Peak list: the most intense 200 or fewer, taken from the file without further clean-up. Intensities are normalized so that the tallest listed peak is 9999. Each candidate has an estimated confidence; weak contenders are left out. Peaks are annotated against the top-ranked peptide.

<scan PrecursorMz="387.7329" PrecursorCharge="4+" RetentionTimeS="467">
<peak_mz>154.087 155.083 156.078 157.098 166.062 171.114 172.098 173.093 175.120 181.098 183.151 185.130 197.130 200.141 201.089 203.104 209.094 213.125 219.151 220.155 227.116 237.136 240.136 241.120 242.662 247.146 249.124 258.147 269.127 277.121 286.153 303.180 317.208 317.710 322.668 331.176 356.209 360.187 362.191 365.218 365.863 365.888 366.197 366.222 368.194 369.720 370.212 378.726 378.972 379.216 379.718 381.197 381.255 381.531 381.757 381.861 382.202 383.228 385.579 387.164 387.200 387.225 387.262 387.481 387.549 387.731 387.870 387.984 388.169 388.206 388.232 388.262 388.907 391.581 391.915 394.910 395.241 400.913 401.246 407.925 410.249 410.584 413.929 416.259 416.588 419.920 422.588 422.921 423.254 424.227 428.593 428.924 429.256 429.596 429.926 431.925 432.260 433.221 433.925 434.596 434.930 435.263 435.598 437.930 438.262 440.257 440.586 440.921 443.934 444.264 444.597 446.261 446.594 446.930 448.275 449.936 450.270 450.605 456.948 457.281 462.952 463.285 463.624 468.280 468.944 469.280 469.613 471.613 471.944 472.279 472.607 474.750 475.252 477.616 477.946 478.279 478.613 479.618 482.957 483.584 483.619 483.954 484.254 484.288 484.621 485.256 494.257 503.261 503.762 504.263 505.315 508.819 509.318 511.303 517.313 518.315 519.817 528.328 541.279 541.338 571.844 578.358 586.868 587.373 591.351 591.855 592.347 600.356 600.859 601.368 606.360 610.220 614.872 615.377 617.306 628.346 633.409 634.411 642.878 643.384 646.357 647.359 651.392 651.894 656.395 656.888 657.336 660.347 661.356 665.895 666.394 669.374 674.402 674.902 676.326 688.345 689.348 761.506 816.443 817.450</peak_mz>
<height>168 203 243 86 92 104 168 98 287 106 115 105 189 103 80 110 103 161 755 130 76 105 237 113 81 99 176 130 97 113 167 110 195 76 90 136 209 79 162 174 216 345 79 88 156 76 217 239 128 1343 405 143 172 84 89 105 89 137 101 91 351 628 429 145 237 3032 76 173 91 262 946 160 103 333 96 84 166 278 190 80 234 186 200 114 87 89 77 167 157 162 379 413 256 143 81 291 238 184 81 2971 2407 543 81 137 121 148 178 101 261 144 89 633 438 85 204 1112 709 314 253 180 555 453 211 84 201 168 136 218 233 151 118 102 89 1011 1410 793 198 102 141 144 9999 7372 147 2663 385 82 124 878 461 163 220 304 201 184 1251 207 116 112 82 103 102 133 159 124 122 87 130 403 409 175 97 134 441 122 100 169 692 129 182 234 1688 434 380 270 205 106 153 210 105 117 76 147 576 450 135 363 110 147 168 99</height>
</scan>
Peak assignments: y4 (505.315), y5 (633.409), y5++ (317.208), y6 (761.506), y6++ (381.255), y9++ (508.819), y10++ (586.868), y10+++ (391.581), y11++ (651.392), y11+++ (434.596), y12+++ (483.619), b2 (247.146), b10++ (600.356), y2-H2O (203.104), y10-NH3++ (578.358), y11-NH3++ (642.878), b10-H2O++ (591.351), a2 (219.151), parent-H2O++++ (383.228), parent++++ (387.731), int(AK) (200.141), int(FE-CO) (249.124), int(FE) (277.121), int(ER) (286.153), int(FER) (433.221), a2 13C (220.155), y5++ 13C (317.710), y6++ 13C (381.757), parent++++ 13C (387.984), y10+++ 13C (391.915), y11+++ 13C (434.930), y11+++ 13C2 (435.263), y11+++ 13C3 (435.598), y12+++ 13C (483.954), y12+++ 13C2 (484.288), y12+++ 13C3 (484.621), y9++ 13C (509.318), y10++ 13C (587.373), b10-H2O++ 13C (591.855), b10++ 13C (600.859), y5 13C (634.411), y11-NH3++ 13C (643.384), y11++ 13C (651.894)
Match: VFERPSAKKRKTT (99%)
Modified residues: none; Chemical formula: C68H118N22O19; Theoretical neutral mass: 1546.8944 Da; Precursor error: +5.2 ppm; Protein: Microfibrillar-associated protein 1 (MFAP1, P55081); Order not shown by the fragments: P5-A7, K11-T13

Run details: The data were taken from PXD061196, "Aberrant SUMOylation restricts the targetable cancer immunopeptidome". Organism: Homo sapiens. The study asks how aberrant SUMOylation shapes the HLA class-I immunopeptidome of lymphoma and other cancer cells. A panel of lymphoma cell lines was profiled by HLA-I ligandomics, and selected lines were treated with the SUMOylation inhibitor subasumstat (TAK-981), IFN-gamma or both. This deposit holds a single HLA class-I ligand run from one untreated panel cell line. Sample details: strain: Karpas-1106P; material: cells (cell line); health: primary mediastinal large B-cell lymphoma; extract: HLA class-I bound peptides (W6/32 immunopurification). Digestion: none; peptides measured without protease treatment. Recorded with HCD fragmentation (instrument: Q Exactive).